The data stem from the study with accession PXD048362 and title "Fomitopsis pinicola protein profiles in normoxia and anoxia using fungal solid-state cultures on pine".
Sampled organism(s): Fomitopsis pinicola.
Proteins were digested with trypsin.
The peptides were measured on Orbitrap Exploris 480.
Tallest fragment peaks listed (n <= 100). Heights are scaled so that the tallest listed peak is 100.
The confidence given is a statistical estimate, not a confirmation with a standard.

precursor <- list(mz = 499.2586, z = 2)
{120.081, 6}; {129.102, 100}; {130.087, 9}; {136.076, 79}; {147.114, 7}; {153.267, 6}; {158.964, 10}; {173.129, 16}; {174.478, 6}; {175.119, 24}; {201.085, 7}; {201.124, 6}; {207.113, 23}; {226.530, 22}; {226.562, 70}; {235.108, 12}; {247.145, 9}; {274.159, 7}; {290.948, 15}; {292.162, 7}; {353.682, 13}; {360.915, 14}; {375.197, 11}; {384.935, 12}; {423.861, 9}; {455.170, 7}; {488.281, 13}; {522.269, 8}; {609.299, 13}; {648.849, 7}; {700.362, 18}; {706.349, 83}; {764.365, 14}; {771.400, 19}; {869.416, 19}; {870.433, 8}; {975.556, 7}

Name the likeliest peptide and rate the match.
KYPSFAER, 99%

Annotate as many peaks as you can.
| m/z | ion |
|---|---|
| 175.119 | y(1)+ |
| 375.197 | y(3)+ |
| 522.269 | y(4)+ |
| 609.299 | y(5)+ |
| 706.349 | y(6)+ |
| 353.682 | y(6)++ |
| 869.416 | y(7)+ |
| 292.162 | b(2)+ |
| 274.159 | b(2)-H2O+ |
| 120.081 | imm(F) |
| 136.076 | imm(Y) |

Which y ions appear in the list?
y1, y3, y4, y5, y6 and y7.

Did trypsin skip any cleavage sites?
The peptide has 1, after K1.

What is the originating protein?
Phosphotransferase (FOMPIDRAFT_1023050, S8EAM8, Fomitopsis schrenkii), residues 441 to 448.